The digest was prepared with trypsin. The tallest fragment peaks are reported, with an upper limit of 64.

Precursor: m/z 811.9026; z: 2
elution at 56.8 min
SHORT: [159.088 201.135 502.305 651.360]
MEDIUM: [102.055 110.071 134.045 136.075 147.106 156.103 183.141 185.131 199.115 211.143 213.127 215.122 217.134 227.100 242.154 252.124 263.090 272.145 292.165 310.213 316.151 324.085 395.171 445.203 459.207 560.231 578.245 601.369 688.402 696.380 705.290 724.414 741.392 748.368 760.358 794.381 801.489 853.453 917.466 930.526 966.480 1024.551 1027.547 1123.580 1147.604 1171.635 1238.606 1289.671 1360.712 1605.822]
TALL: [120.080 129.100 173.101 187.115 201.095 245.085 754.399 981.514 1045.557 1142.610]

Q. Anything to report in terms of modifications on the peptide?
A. No modifications to list.

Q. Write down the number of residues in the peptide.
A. A total of 14 residues.

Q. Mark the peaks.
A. 134.045: y1 | 263.090: y2 | 578.245: y5 | 292.165: b2 | 502.305: b4 | 601.369: b5 | 688.402: b6 | 801.489: b7 | 930.526: b8 | 1045.557: b9 | 1142.610: b10 | 1289.671: b11 | 1360.712: b12 | 560.231: y5-H2O | 1027.547: b9-H2O | 310.213: internal PIV | 102.055: immonium E | 120.080: immonium F | 136.075: immonium Y

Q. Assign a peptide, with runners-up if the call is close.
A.
1) KYPIVSIEDPFAED | 0.99

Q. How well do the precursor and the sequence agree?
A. The mass error is +1.9 ppm, as the calculated m/z is 811.9011.

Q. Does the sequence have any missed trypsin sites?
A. 1 missed: after K1.